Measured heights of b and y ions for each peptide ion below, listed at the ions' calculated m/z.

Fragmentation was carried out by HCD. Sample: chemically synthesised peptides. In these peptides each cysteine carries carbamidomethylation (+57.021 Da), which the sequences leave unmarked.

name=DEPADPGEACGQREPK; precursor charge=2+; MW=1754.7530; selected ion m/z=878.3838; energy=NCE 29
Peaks
> 244.1656 7 (y2+)
> 245.0768 2 (b2+)
> 342.1296 1 (b3+)
> 413.1667 1 (b4+)
> 528.1936 2 (b5+)
> 614.7906 100 (y11++)
> 672.3041 5 (y12++)
> 714.3893 2 (y6+)
> 756.3490 45 (y14++)
> 811.3104 1 (b8+)
> 820.8703 9 (y15++)
> 874.4200 3 (y7+)
> 945.4571 5 (y8+)
> 1131.5211 3 (y10+)
> 1228.5739 29 (y11+)
> 1343.6008 3 (y12+)
> 1414.6379 1 (y13+)
> 1511.6907 2 (y14+)
> 1512.6019 3 (b14+)

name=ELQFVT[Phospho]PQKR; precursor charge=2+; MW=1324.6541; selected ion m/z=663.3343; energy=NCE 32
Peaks
> 175.1190 17 (y1+)
> 243.1339 10 (b2+)
> 303.2139 8 (y2+)
> 371.1925 28 (b3+)
> 404.7075 2 (y6++)
> 431.2725 3 (y3+)
> 478.2417 16 (y7++)
> 518.2609 9 (b4+)
> 528.3253 100 (y4+)
> 542.2710 2 (y8++)
> 598.8130 6 (y9++)
> 709.3393 9 (y5+)
> 808.4077 16 (y6+)
> 955.4761 32 (y7+)

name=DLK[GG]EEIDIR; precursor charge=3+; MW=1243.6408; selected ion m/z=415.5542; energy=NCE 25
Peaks
> 175.1190 14 (y1+)
> 229.1183 22 (b2+)
> 236.1317 4 (b3++)
> 258.6606 8 (y4++)
> 288.2030 100 (y2+)
> 300.6530 2 (b4++)
> 365.1743 3 (b5++)
> 403.2299 97 (y3+)
> 471.2562 20 (b3+)
> 508.7722 40 (y7++)
> 516.3140 45 (y4+)
> 565.3142 6 (y8++)
> 600.2988 7 (b4+)
> 645.3566 26 (y5+)
> 729.3414 29 (b5+)
> 774.3992 15 (y6+)

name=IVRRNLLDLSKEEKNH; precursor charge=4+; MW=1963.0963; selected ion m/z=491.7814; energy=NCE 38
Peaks
> 156.0768 33 (y1+)
> 263.1846 2 (b4++)
> 270.1197 10 (y2+)
> 320.2061 3 (b5++)
> 376.7481 3 (b6++)
> 392.7010 2 (y6++)
> 398.2146 4 (y3+)
> 433.2902 3 (b7++)
> 436.2170 2 (y7++)
> 479.9561 5 (b12+++)
> 490.8036 100 (b8++)
> 492.7591 1 (y8++)
> 522.9703 1 (b13+++)
> 527.2573 5 (y4+)
> 547.3456 8 (b9++)
> 565.6686 2 (b14+++)
> 590.8617 12 (b10++)
> 654.9092 9 (b11++)
> 656.2998 6 (y5+)
> 719.4304 2 (b12++)
> 783.9517 1 (b13++)

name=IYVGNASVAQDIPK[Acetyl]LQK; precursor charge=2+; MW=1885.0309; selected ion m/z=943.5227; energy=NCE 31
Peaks
> 147.1128 3 (y1+)
> 275.1714 5 (y2+)
> 277.1547 35 (b2+)
> 376.2231 3 (b3+)
> 388.2554 11 (y3+)
> 433.2445 2 (b4+)
> 547.2875 2 (b5+)
> 558.3610 4 (y4+)
> 618.3246 7 (b6+)
> 655.4138 100 (y5+)
> 705.3566 2 (b7+)
> 768.4978 18 (y6+)
> 804.4250 2 (b8+)
> 883.5247 13 (y7+)
> 1011.5833 12 (y8+)
> 1082.6205 37 (y9+)
> 1181.6888 10 (y10+)
> 1268.7208 17 (y11+)
> 1339.7579 6 (y12+)
> 1453.8009 3 (y13+)
> 1510.8224 6 (y14+)
> 1609.8907 2 (y15+)

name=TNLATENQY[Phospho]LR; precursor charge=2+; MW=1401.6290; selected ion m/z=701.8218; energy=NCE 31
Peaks
> 175.1190 8 (y1+)
> 216.0979 100 (b2+)
> 288.2030 6 (y2+)
> 329.1819 39 (b3+)
> 400.2191 7 (b4+)
> 501.2667 2 (b5+)
> 502.2159 5 (y7++)
> 531.2327 10 (y3+)
> 537.7344 1 (y8++)
> 594.2764 3 (y9++)
> 659.2913 8 (y4+)
> 773.3342 36 (y5+)
> 902.3768 20 (y6+)
> 1003.4244 93 (y7+)
> 1074.4615 68 (y8+)
> 1187.5457 21 (y9+)